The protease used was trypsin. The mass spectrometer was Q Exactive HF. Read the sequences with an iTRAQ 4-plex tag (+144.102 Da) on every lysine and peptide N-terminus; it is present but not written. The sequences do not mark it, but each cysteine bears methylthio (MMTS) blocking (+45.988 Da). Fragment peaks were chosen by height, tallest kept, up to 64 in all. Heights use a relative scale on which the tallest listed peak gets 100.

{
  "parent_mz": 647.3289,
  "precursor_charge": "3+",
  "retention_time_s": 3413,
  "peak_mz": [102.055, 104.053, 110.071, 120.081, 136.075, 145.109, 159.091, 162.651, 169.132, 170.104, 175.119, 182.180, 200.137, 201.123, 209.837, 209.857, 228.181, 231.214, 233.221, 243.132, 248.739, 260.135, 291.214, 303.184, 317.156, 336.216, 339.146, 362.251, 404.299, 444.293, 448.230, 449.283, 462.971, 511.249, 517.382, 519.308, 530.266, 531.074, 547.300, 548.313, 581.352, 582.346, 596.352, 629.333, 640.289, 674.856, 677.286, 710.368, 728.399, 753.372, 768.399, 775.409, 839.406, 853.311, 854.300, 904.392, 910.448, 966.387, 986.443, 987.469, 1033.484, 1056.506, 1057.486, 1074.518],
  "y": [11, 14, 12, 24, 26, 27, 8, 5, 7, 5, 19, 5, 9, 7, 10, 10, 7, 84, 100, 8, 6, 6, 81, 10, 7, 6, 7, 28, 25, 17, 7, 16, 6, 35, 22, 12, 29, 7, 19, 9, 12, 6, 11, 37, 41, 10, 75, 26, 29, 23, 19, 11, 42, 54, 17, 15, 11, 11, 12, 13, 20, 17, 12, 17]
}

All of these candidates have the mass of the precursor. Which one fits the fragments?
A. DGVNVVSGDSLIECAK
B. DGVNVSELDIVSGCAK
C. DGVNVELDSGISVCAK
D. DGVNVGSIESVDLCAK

The answer is A. Compare the matched b and y ions: 11 for A, 7 for B, 7 for C and 7 for D.

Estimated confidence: near certain, 99%
Interpreted peaks:
291.214 → y1
640.289 → y4
629.333 → b5
511.249 → y3
530.266 → b4
728.399 → b6
362.251 → y2
145.109 → tag ion
753.372 → y5
1074.518 → b10
1056.506 → b10-H2O
1057.486 → b10-NH3
102.055 → imm. E
317.156 → b2
260.135 → b1